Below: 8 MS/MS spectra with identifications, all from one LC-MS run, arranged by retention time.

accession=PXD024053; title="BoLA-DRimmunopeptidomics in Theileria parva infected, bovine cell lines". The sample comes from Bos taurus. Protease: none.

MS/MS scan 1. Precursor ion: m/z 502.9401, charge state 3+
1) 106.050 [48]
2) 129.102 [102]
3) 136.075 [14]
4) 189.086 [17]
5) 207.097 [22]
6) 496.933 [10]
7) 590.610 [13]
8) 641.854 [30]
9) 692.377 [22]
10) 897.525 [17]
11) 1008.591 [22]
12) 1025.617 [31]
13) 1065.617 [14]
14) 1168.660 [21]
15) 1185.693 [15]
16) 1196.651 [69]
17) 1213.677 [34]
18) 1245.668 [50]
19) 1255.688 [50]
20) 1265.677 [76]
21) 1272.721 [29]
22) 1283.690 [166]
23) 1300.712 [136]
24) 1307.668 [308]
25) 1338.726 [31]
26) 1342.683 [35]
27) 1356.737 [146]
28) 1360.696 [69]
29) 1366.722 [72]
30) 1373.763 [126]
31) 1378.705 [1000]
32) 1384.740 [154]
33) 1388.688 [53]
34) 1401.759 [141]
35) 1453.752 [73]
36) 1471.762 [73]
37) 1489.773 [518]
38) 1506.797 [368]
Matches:
1. KATLRIARDGMSTS, probability 90%
Mods: none
Molecular formula: C61H111N21O21S
Calculated monoisotopic mass: 1505.7984 Da
Species: Bos taurus
Identified fragments: {"y1": 106.05, "y2": 207.10, "y12": 1307.67, "y13": 1378.71, "b9": 1025.62, "b11": 1213.68, "b12": 1300.71, "b13": 1401.76, "y2-H2O": 189.09, "y13-H2O": 1360.70, "b9-NH3": 1008.59, "b10-NH3": 1065.62, "b11-NH3": 1196.65, "b12-NH3": 1283.69, "b12-H2O^2": 641.85, "b13-NH3": 1384.74, "b13-H2O^2": 692.38, "a12": 1272.72, "a13": 1373.76, "precursor-H2O^3": 496.93, "precursor": 1506.80}

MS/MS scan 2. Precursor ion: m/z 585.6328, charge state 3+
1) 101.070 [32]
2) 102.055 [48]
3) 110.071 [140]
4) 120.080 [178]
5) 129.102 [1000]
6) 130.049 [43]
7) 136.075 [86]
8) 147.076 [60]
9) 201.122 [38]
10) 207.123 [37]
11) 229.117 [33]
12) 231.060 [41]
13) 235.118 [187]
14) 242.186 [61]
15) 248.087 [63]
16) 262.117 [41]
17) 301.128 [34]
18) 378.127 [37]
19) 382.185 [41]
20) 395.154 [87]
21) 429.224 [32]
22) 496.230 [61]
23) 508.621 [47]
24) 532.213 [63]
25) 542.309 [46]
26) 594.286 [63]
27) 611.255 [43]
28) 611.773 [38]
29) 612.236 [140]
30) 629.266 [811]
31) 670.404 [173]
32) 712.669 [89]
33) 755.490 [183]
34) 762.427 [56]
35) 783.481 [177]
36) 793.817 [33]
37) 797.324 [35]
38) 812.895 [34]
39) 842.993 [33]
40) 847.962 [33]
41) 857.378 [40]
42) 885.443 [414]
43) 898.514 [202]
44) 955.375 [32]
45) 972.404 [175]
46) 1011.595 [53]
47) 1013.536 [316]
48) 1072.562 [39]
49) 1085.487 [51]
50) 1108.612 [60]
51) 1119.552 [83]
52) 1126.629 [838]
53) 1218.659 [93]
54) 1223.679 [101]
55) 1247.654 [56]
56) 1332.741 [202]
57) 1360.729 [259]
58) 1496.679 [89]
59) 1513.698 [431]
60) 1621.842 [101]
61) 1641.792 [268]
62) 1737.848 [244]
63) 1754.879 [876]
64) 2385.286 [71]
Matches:
1. LKKYHIDLDPHFND, probability 99%
Mods: none
Molecular formula: C81H119N21O23
Calculated monoisotopic mass: 1753.8788 Da
Species: Bos taurus
Identified fragments: {"y2": 248.09, "y3": 395.15, "y4": 532.21, "y5": 629.27, "y7": 857.38, "y8": 972.40, "y9": 1085.49, "y10^2": 611.77, "y12": 1513.70, "y13": 1641.79, "b2": 242.19, "b5": 670.40, "b6": 783.48, "b7": 898.51, "b8": 1011.60, "b9": 1126.63, "b10": 1223.68, "b11": 1360.73, "b13": 1621.84, "y2-NH3": 231.06, "y3-NH3": 378.13, "y5-H2O": 611.26, "y5-NH3": 612.24, "y8-NH3": 955.38, "y12-NH3": 1496.68, "y13-NH3^2": 812.90, "b9-H2O": 1108.61, "a6": 755.49, "a11": 1332.74, "precursor": 1754.88, "int. ID-CO": 201.12, "int. PH-CO": 207.12, "int. ID": 229.12, "int. PH": 235.12, "int. FN": 262.12, "int. YH": 301.13, "int. PHF": 382.19, "int. KYH": 429.22, "int. PHFN": 496.23, "int. KYHI": 542.31, "imm. H": 110.07, "imm. F": 120.08, "imm. Y": 136.08}

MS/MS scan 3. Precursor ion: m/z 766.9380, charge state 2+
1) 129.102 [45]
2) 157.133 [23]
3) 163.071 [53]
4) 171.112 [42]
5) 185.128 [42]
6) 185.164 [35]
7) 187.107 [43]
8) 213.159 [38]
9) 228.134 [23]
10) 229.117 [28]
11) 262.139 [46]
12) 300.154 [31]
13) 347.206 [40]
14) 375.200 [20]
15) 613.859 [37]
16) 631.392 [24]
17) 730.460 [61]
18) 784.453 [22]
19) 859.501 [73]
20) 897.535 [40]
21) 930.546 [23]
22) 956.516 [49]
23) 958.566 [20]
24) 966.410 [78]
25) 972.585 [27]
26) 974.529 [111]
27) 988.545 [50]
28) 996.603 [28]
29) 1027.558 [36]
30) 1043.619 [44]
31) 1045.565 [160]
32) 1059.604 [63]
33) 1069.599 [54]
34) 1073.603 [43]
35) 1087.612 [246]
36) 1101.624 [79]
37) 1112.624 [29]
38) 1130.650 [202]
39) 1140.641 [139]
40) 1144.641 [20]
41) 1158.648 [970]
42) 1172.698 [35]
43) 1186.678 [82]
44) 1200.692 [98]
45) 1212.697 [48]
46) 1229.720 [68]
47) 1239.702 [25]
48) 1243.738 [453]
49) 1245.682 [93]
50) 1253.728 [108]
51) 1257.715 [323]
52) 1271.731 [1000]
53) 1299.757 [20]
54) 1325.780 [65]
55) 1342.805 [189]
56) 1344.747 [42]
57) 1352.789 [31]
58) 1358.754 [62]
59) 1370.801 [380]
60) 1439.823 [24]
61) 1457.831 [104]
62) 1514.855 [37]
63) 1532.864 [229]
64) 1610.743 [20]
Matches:
1. IGGFKKVEDLALVSG, probability 99%
Mods: none
Molecular formula: C70H117N17O21
Calculated monoisotopic mass: 1531.8610 Da
Species: Bos taurus
Identified fragments: {"y2": 163.07, "y3": 262.14, "b2": 171.11, "b3": 228.13, "b4": 375.20, "b6": 631.39, "b7": 730.46, "b8": 859.50, "b9": 974.53, "b10": 1087.61, "b11": 1158.65, "b12": 1271.73, "b13": 1370.80, "b14": 1457.83, "y13-H2O": 1344.75, "b9-H2O": 956.52, "b10-H2O": 1069.60, "b11-H2O": 1140.64, "b12-H2O": 1253.73, "b13-H2O": 1352.79, "b14-H2O": 1439.82, "a4": 347.21, "a11": 1130.65, "a12": 1243.74, "a13": 1342.81, "precursor": 1532.86, "int. LA-CO": 157.13, "int. LA": 185.13, "int. LV-CO": 185.16, "int. VS": 187.11, "int. LV": 213.16, "int. VE": 229.12, "int. DLA": 300.15}

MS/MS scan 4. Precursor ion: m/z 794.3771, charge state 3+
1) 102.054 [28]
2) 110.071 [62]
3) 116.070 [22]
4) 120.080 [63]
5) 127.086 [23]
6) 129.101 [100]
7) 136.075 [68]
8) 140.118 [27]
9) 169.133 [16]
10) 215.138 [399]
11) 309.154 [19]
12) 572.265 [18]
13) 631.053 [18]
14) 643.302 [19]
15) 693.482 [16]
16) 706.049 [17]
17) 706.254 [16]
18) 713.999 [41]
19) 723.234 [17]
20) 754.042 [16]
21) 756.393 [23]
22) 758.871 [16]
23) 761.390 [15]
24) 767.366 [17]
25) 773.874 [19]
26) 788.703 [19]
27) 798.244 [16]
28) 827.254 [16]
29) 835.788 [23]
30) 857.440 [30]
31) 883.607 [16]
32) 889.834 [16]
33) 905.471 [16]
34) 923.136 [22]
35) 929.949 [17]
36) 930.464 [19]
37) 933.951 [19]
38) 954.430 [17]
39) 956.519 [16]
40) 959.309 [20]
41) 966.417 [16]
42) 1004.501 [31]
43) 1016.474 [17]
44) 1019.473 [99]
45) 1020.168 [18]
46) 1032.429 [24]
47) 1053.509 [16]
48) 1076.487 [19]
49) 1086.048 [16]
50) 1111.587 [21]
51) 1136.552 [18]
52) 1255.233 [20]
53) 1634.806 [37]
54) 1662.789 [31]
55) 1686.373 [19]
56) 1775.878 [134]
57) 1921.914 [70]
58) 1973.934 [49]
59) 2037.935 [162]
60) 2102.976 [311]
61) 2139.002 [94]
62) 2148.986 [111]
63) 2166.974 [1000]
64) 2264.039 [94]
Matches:
1. GPSSDKALTFMKDHFLM[Oxidation]DEPV, probability 90%
2. GPSSDKALTFM[Oxidation]KDHFLMDEPV, probability 5%
Mods: oxidation on M17
Molecular formula: C105H161N25O34S2
Calculated monoisotopic mass: 2380.1079 Da
Species: Bos taurus
Identified fragments, taking the likeliest candidate: {"y2": 215.14, "b6": 572.27, "b7": 643.30, "b8": 756.39, "b9": 857.44, "b10": 1004.50, "b15": 1662.79, "b16": 1775.88, "b18": 2037.94, "b18^2": 1019.47, "b19": 2166.97, "b20": 2264.04, "b18-CH4SO": 1973.93, "b19-CH4SO": 2102.98, "a2": 127.09, "precursor-NH3^3": 788.70, "imm. E": 102.05, "imm. H": 110.07, "imm. F": 120.08}

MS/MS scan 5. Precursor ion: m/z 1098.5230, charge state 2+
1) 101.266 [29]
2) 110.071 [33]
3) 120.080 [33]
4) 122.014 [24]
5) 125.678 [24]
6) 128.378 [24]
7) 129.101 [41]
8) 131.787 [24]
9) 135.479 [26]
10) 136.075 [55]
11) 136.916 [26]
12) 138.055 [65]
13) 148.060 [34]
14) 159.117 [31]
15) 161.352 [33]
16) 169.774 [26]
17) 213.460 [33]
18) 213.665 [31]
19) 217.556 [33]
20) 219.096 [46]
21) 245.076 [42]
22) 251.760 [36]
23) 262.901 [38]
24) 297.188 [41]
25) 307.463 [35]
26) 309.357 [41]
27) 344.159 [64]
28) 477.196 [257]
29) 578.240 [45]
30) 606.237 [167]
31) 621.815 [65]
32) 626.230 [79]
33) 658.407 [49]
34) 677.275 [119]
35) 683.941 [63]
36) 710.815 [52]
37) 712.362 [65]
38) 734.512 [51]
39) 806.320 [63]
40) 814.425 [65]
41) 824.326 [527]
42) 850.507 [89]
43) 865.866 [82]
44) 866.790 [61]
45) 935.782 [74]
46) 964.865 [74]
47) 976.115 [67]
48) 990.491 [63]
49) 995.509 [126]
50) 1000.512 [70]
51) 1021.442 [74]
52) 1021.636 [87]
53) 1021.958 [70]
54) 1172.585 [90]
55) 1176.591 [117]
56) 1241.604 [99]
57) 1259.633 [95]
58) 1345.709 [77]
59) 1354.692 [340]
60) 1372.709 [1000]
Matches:
1. YPVPPPYSVATSLPTYDEAE, probability 90%
Mods: none
Molecular formula: C102H146N20O34
Calculated monoisotopic mass: 2195.0310 Da
Species: Bos taurus
Identified fragments: {"y1": 148.06, "y2": 219.10, "y5": 626.23, "y7": 824.33, "b7": 814.43, "b9": 1000.51, "b11": 1172.59, "b12": 1259.63, "b13": 1372.71, "y7-H2O": 806.32, "b12-H2O": 1241.60, "b13-H2O": 1354.69, "int. DE": 245.08, "int. PTYD": 477.20, "int. PTYDE": 606.24, "int. PTYDEA": 677.28, "imm. Y": 136.08}

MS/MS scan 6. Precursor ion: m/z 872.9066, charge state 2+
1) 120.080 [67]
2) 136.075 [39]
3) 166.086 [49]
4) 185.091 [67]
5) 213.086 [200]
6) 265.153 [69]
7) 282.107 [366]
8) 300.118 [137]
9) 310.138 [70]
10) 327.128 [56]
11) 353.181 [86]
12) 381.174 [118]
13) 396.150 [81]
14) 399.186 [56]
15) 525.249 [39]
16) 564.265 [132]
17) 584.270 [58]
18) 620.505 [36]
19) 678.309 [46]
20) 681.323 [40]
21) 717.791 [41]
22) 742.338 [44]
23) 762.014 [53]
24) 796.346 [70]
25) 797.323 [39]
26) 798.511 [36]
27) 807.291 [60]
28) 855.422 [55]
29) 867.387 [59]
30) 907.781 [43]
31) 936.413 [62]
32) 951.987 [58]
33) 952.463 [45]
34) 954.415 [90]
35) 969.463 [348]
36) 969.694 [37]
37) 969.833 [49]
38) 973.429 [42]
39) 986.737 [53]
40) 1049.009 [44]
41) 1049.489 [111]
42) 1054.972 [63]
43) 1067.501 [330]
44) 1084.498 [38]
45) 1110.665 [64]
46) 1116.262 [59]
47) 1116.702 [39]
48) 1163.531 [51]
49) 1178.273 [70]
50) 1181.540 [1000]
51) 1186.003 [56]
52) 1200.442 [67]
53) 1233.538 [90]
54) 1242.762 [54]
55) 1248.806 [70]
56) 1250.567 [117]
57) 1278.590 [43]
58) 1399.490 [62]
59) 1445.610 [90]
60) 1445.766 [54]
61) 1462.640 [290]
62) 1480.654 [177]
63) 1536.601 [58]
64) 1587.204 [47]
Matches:
1. DPPPPYEASINPDSVF, probability 99%
Mods: none
Molecular formula: C80H113N17O27
Calculated monoisotopic mass: 1743.7992 Da
Species: Bos taurus
Identified fragments: {"y1": 166.09, "y2": 265.15, "y5": 564.27, "y6": 678.31, "b2": 213.09, "b3": 310.14, "b7": 796.35, "b8": 867.39, "b9": 954.42, "b10": 1067.50, "b11": 1181.54, "b12": 1278.59, "b14": 1480.65, "b9-H2O": 936.41, "b10-H2O": 1049.49, "b11-H2O": 1163.53, "b14-H2O": 1462.64, "a2": 185.09, "int. PDS-H2O": 282.11, "int. PDS": 300.12, "int. NPD": 327.13, "int. PDSV": 399.19, "int. PPPYE": 584.27, "int. PPPPYE": 681.32, "imm. F": 120.08, "imm. Y": 136.08}

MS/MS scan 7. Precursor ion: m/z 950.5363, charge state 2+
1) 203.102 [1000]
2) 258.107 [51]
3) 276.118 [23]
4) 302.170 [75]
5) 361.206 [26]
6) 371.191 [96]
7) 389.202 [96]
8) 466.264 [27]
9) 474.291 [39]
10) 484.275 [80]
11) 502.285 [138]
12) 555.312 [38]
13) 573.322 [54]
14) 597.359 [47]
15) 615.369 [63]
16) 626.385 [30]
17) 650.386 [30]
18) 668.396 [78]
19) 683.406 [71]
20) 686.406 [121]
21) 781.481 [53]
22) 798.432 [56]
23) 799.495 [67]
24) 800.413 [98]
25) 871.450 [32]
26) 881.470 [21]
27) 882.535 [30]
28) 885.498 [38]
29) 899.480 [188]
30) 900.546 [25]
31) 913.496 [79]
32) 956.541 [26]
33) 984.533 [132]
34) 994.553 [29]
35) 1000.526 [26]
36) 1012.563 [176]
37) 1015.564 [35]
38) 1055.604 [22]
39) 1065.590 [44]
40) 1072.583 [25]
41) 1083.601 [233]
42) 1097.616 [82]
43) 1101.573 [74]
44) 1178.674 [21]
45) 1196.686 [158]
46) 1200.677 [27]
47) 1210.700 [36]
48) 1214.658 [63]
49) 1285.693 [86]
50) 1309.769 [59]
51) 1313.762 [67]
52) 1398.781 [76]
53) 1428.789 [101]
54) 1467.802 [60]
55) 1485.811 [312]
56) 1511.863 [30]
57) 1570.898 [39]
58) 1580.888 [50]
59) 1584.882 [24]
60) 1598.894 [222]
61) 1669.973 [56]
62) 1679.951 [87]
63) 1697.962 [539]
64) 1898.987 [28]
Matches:
1. TSSIIIALTDGKLDGLVPS, probability 99%
Mods: none
Molecular formula: C84H146N20O29
Calculated monoisotopic mass: 1899.0565 Da
Species: Bos taurus
Identified fragments: {"y2": 203.10, "y3": 302.17, "y9": 885.50, "y10": 1000.53, "y11": 1101.57, "y12": 1214.66, "y13": 1285.69, "y14": 1398.78, "y15": 1511.86, "b3": 276.12, "b4": 389.20, "b5": 502.29, "b6": 615.37, "b7": 686.41, "b8": 799.50, "b10": 1015.56, "b11": 1072.58, "b12": 1200.68, "b13": 1313.76, "b14": 1428.79, "b15": 1485.81, "b16": 1598.89, "b17": 1697.96, "b3-H2O": 258.11, "b4-H2O": 371.19, "b5-H2O": 484.28, "b6-H2O": 597.36, "b7-H2O": 668.40, "b8-H2O": 781.48, "b15-H2O": 1467.80, "b16-H2O": 1580.89, "b17-H2O": 1679.95, "a4": 361.21, "a5": 474.29, "a16": 1570.90, "a17": 1669.97}

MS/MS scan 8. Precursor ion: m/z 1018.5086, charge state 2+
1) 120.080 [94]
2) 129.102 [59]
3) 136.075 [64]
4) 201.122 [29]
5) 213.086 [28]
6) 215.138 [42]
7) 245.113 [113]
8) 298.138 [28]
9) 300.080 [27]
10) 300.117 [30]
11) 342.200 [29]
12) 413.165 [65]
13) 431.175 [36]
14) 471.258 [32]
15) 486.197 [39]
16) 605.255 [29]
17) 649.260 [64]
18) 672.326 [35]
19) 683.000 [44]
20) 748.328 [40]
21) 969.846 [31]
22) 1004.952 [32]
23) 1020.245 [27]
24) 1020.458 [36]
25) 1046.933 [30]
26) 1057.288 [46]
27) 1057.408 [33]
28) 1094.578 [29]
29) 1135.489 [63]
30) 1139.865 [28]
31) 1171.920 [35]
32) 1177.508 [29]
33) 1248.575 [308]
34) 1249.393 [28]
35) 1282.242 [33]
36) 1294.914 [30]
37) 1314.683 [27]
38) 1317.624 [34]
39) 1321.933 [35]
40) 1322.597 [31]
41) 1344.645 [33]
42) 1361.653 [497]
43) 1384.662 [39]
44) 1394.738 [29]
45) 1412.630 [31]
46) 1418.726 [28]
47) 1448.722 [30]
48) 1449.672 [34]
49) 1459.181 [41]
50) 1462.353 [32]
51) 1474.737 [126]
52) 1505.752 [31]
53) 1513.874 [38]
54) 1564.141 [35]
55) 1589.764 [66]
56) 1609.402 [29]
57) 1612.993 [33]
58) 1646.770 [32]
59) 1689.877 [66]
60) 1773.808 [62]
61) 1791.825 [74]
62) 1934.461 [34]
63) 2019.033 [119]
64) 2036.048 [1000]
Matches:
1. DPSGTFGKETDLLLDDSLL, probability 98%
Mods: none
Molecular formula: C89H142N20O34
Calculated monoisotopic mass: 2034.9997 Da
Species: Bos taurus
Identified fragments: {"b2": 213.09, "b3": 300.12, "b6": 605.26, "b10": 1020.46, "b11": 1135.49, "b12": 1248.58, "b13": 1361.65, "b14": 1474.74, "b15": 1589.76, "b17": 1791.83, "b13-H2O^2": 672.33, "b17-H2O": 1773.81, "int. DLL": 342.20, "int. LDDS": 431.18, "imm. F": 120.08}